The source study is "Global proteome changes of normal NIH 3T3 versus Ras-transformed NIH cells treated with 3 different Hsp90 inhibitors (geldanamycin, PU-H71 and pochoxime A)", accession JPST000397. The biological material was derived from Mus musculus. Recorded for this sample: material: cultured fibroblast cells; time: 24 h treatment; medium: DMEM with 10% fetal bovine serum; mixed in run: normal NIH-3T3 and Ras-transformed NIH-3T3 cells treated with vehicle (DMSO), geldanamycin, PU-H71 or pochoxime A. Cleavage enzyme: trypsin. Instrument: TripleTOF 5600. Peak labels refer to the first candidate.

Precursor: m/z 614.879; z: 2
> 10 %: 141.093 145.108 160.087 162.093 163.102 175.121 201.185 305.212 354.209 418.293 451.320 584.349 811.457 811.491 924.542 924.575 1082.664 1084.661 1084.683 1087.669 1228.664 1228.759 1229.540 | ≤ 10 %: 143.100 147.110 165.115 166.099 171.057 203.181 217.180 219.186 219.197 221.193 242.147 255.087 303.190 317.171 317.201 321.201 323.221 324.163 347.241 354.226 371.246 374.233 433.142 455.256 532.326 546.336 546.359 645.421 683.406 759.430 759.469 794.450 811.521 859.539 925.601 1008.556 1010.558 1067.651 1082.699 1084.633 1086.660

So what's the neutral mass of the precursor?
(m/z − 1.00728) × 2 = 1227.743 Da.

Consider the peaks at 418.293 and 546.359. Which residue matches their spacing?
A gap of 128.066 fits glutamine (Q), residue mass 128.059.

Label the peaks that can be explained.
y1 = 175.121, intact tag = 305.212, y3-NH3 = 354.209, y3 = 371.246, b1 = 418.293, b2 = 546.359, y5 = 584.349, b3 = 645.421, b4 = 759.469, y7-NH3 = 794.450, y7 = 811.491

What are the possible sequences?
{"(itraq8)-LQVNVPVR": "strong, 90%"}

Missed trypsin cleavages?
The peptide contains none.

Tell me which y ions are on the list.
y1, y3, y5 and y7.